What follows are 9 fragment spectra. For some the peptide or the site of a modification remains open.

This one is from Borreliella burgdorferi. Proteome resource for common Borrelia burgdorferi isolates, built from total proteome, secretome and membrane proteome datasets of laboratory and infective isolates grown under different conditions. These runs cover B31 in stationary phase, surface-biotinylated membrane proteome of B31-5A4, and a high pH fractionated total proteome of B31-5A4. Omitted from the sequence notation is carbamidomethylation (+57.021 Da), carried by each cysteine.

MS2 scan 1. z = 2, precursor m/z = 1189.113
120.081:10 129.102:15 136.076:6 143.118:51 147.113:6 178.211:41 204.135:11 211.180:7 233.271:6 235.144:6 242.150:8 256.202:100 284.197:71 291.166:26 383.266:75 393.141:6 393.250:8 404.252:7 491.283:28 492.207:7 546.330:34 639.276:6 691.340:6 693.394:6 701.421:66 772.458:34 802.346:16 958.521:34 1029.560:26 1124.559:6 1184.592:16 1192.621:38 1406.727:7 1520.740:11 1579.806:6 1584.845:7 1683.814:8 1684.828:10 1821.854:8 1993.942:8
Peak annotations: -
Peptide call: no confident match

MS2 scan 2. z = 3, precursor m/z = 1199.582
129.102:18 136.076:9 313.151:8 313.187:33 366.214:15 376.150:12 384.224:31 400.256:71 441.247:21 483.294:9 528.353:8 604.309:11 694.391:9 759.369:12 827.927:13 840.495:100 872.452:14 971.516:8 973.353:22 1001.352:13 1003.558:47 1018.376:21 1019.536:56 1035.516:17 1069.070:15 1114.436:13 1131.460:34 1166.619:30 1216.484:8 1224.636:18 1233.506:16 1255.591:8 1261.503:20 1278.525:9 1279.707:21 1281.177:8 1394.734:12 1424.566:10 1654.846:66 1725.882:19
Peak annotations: -
Peptide call: not identified

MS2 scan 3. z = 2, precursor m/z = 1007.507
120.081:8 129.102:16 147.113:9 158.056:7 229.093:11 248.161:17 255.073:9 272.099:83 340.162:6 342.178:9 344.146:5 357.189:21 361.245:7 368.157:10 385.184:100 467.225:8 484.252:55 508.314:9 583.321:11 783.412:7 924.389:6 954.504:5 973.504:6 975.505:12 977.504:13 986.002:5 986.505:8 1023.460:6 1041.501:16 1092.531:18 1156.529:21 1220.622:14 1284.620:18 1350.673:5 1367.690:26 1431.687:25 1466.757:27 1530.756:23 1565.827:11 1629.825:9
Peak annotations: 147.11 -> y1 +K | 248.16 -> y2 +T | 361.25 -> y3 +L | 508.31 -> y4 +F | 783.41 -> y7 +GAM(+15.99) | 1041.50 -> y10 +GSN | 1156.53 -> y11 +D | 1284.62 -> y12 +K | 1431.69 -> y13 +F | 1530.76 -> y14 +V | 1629.83 -> y15 +V | 385.18 -> b3 +(+42.01)-NN(+0.98)L | 484.25 -> b4 +V | 583.32 -> b5 +V | 973.50 -> b8 +FKD | 129.10 -> y1-H2O | 977.50 -> y10-CH4SO | 1092.53 -> y11-CH4SO | 1220.62 -> y12-CH4SO | 1367.69 -> y13-CH4SO | 1466.76 -> y14-CH4SO | 1565.83 -> y15-CH4SO | 368.16 -> b3-NH3 | 467.23 -> b4-NH3 | 975.51 -> parent-CH4SO++ | 120.08 -> Imm-F
Peptide call: (+42.01)-NN(+0.98)LVVFKDGSNGAM(+15.99)FLTK, probability 70% / (+42.01)-N(+0.98)NLVVFKDGSNGAM(+15.99)FLTK, probability 30%

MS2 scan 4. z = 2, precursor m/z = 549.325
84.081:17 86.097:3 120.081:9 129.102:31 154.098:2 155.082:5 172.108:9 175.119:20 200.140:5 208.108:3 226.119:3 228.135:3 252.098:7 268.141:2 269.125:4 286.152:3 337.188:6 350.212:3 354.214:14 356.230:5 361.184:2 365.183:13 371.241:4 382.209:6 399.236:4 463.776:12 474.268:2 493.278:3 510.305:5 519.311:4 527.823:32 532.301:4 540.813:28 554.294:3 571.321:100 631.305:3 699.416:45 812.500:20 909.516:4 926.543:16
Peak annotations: -
Peptide call: no reliable match

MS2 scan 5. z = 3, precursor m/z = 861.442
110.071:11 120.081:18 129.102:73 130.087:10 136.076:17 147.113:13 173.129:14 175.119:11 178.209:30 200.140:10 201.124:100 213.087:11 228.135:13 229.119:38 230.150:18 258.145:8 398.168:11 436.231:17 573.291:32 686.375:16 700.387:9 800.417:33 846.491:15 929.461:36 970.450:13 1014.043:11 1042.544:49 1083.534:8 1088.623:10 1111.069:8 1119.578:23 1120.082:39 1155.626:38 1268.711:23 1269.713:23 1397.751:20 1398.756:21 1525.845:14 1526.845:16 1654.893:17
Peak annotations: -
Peptide call: unknown

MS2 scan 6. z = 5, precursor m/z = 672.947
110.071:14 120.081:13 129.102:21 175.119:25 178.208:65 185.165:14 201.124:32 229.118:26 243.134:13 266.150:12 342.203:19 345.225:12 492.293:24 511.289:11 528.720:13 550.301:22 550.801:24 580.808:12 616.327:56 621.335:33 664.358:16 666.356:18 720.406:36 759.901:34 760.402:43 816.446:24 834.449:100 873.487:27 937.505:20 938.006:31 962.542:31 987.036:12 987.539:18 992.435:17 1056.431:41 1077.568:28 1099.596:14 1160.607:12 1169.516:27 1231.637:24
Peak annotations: -
Peptide call: unknown

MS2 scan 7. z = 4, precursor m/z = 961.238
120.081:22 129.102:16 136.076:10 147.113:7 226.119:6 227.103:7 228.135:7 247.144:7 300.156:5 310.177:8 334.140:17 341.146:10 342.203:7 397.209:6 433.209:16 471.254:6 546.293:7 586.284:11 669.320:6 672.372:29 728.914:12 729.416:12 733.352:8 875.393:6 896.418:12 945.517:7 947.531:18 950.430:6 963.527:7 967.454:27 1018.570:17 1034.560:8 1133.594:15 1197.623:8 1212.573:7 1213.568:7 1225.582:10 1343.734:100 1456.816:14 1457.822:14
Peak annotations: -
Peptide call: unknown

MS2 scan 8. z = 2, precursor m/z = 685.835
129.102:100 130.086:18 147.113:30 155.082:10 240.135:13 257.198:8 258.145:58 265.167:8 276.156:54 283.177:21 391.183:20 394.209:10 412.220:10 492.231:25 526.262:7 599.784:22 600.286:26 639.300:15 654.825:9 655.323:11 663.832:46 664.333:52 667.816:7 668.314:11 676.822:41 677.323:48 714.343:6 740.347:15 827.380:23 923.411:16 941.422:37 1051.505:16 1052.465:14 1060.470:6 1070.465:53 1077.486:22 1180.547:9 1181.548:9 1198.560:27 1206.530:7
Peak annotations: -
Peptide call: no confident match

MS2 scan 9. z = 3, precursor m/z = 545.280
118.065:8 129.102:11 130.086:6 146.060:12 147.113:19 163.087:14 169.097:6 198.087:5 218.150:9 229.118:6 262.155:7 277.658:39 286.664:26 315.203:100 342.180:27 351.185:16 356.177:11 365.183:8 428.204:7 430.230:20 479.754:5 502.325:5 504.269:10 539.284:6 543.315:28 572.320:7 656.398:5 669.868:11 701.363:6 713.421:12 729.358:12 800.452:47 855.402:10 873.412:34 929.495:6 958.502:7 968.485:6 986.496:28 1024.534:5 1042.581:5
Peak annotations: -
Peptide call: unassigned